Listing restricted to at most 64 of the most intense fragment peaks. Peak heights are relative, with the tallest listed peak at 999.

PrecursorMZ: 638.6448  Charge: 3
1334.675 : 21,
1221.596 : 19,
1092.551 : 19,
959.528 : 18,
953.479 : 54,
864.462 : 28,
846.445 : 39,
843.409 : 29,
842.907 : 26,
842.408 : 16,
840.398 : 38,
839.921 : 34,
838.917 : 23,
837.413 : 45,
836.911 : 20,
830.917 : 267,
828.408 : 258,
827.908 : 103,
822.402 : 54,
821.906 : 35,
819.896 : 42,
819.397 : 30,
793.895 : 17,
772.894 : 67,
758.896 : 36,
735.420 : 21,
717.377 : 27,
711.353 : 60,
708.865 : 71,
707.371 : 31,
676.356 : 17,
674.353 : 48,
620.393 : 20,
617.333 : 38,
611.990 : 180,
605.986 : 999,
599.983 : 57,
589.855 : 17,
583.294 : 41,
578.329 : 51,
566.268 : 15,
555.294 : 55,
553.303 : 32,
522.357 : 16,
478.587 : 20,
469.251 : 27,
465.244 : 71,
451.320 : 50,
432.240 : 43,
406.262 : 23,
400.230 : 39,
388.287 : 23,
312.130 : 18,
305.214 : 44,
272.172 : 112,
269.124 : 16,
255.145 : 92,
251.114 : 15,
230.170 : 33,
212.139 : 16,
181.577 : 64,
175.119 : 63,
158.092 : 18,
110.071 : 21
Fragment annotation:
175.119 y1 +R
272.172 y2 +P
400.230 y3 +Q
465.244 b1 +[TMTpro]-C[Carbamidomethyl]
578.329 b2 +I
707.371 b3 +E
432.240 b4(2+) +R
553.303 b6(2+) +LE
617.333 b7(2+) +Q
674.353 b8(2+) +N
158.092 y1-NH3
255.145 y2-NH3
469.251 y4-H3PO4
583.294 y5-H3PO4
711.353 y6-H3PO4
840.398 y7-H3PO4
953.479 y8-H3PO4
555.294 y9-H3PO4(2+)
676.356 y11-H3PO4(2+)
846.445 b4-NH3
959.528 b5-NH3
708.865 b9-H3PO4(2+)
772.894 b10-H3PO4(2+)
605.986 prec-H3PO4(3+)
305.214 cleaved tag
Candidate peptides:
1. [TMTpro]-C[Carbamidomethyl]IERLEQNS[Phospho]QPR - very high, 99%
Theoretical neutral mass: 1912.9151 Da
Matched intensity: 55%
Bonds covered: 10 of 11
Protein match: C-C motif chemokine 9 (Ccl9, P51670)
Taxon: Mus musculus
Precursor neutral mass: 1912.913 Da
Residues whose order the peaks leave open: L5-E6

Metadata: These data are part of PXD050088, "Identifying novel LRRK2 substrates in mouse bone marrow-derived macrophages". Sampled organism(s): Mus musculus. Recorded for this sample: material: bone marrow-derived macrophages. Protease: trypsin. Setup: Orbitrap Eclipse, HCD.